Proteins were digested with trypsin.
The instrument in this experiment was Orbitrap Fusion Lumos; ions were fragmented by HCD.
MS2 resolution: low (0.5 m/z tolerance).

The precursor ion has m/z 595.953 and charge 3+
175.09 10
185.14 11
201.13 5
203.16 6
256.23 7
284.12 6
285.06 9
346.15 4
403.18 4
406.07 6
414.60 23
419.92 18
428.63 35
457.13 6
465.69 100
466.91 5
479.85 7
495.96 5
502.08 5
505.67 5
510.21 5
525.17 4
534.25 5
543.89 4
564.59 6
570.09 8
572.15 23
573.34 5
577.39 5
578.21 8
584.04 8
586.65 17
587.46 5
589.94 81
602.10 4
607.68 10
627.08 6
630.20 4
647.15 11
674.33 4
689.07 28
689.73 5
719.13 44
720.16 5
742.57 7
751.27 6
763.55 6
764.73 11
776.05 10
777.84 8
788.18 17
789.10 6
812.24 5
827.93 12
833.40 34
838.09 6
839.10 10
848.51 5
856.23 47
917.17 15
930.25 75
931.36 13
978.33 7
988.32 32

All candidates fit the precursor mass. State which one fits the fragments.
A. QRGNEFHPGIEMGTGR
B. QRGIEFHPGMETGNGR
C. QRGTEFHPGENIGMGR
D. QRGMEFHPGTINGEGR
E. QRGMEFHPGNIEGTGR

Final answer: C, QRGTEFHPGENIGMGR.

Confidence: 99%
Assigned peaks: 175.09 [y1] | 285.06 [b2] | 419.92 [y4] | 428.63 [b7^2] | 465.69 [y9^2] | 505.67 [b9^2] | 534.25 [y10^2] | 570.09 [b10^2] | 572.15 [b5] | 573.34 [b5 isotope] | 589.94 [p-H2O^3] | 607.68 [y11^2] | 627.08 [b11^2] | 630.20 [y6-NH3] | 647.15 [y6] | 719.13 [b6] | 720.16 [b6 isotope] | 751.27 [y14^2] | 776.05 [y7] | 777.84 [b14^2] | 833.40 [y8] | 839.10 [b7-NH3] | 856.23 [b7] | 930.25 [y9] | 931.36 [y9 isotope]